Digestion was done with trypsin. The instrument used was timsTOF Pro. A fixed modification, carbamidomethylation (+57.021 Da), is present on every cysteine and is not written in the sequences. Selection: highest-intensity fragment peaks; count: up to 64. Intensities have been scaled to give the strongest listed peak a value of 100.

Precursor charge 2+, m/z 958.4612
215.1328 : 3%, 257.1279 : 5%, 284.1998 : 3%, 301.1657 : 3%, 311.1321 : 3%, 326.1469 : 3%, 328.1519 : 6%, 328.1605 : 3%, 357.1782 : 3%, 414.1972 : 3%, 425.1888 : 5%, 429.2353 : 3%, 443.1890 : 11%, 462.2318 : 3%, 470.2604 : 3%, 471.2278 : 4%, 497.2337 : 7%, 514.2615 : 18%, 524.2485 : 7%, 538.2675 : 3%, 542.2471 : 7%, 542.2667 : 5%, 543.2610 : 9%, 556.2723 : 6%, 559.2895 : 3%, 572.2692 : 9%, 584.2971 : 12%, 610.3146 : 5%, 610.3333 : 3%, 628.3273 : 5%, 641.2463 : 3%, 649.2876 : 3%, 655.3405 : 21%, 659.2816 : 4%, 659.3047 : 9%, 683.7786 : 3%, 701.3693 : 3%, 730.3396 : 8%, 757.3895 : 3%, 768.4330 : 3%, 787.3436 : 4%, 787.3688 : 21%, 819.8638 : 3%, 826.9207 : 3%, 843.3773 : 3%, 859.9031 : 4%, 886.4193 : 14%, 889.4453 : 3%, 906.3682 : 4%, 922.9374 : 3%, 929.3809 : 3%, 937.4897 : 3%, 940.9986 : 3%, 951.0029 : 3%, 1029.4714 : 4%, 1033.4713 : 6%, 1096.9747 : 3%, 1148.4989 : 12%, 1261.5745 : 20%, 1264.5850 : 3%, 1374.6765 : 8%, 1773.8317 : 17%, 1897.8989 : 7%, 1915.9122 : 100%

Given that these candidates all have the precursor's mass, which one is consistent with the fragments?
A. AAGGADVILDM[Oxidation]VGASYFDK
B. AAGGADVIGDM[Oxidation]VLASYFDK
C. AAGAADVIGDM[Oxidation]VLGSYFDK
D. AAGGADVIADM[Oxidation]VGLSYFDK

AAGGADVILDM[Oxidation]VGASYFDK, option A.

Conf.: 99%
Assigned peaks: 1915.91 precursor | 655.34 b8 | 787.37 y7 | 1261.57 y11 | 514.26 a7 | 1773.83 y17 | 886.42 y8 | 1148.50 y10 | 443.19 b6 | 659.30 y5 | 572.27 y4 | 730.34 y6 | 1374.68 y12 | 524.25 b7-18 | 1033.47 y9 | 542.27 b7 | 257.13 b4 | 328.16 b5 | 922.94 y18^2 | 768.43 b9